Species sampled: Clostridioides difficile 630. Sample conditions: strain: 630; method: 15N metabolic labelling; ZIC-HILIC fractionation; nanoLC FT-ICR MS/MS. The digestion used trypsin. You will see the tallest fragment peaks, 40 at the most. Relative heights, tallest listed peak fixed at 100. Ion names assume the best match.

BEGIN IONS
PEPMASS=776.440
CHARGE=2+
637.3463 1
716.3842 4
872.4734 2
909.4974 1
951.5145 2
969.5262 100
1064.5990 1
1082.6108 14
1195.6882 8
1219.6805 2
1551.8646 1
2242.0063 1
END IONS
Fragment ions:
m/z 716.3842: y6
m/z 872.4734: y8
m/z 969.5262: y9
m/z 1082.6108: y10
m/z 1195.6882: y11
m/z 1219.6805: b12
m/z 951.5145: y9-H2O
m/z 1064.5990: y10-H2O
m/z 1551.8646: precursor
m/z 637.3463: internal PGVFHV
Leading candidate: VAGELLPGVFHVSAR
ID confidence: probable
Other contenders: none in contention
Modified residues: none; Explained intensity: 99%; Cleavages seen: 6 of 14; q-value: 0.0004; Observed mass: 1550.865 Da